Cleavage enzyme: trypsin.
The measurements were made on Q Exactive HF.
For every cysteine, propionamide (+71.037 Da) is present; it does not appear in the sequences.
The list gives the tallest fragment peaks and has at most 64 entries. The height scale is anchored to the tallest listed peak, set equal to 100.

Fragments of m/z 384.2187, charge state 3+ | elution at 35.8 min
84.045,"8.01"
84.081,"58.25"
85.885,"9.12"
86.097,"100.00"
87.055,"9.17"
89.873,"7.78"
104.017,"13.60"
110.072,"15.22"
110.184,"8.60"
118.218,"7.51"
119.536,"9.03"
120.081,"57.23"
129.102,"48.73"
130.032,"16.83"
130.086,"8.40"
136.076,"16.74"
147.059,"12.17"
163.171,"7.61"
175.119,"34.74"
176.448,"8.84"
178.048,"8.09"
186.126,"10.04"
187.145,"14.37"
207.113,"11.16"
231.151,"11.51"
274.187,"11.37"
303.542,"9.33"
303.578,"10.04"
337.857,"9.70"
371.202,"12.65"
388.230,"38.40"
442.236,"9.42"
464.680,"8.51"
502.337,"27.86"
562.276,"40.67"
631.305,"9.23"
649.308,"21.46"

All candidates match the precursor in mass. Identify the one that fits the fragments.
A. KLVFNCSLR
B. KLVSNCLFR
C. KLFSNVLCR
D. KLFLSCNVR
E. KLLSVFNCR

Answer: D

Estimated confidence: confident, 99%
Peak annotations: 84.08 -> Imm-K-NH3 | 86.10 -> Imm-L/I | 87.06 -> Imm-N | 120.08 -> Imm-F | 175.12 -> y1 | 186.13 -> b3-H2O 2+ | 274.19 -> y2 | 371.20 -> y3-NH3 | 388.23 -> y3 | 502.34 -> b4 | 562.28 -> y4 | 649.31 -> y5